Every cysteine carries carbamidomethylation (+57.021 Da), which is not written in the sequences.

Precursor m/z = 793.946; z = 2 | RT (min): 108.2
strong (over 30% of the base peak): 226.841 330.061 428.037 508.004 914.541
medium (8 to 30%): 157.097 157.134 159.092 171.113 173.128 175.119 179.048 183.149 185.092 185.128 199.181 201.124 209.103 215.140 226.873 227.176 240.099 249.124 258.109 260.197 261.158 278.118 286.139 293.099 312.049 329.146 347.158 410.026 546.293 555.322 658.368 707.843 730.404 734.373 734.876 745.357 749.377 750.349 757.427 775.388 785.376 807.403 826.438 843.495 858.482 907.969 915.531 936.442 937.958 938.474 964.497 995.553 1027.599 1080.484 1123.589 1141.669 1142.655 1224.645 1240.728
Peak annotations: 546.293 y6; 730.404 y8 +AL; 843.495 y9 +L; 914.541 y10 +A; 1027.599 y11 +L; 1141.669 y12 +N; 1240.728 y13 +V; 347.158 b4; 201.124 y2-NH3; 258.109 b3-H2O; 329.146 b4-H2O
Best hit: SSTAVNLALALAAEGAK
Conf.: 0.90
Formula: C68H119N19O24
Calculated mass: 1585.8675 Da
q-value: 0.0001
Taxon: Escherichia coli
Observed mass: 1585.877 Da
Residues whose order the peaks leave open: S1-A4, A10-L11, A12-K17

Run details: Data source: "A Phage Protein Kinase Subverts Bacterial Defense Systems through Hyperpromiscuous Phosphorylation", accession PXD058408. This sample is of Escherichia coli origin. The digestion used trypsin. For these spectra the fragmentation method was HCD.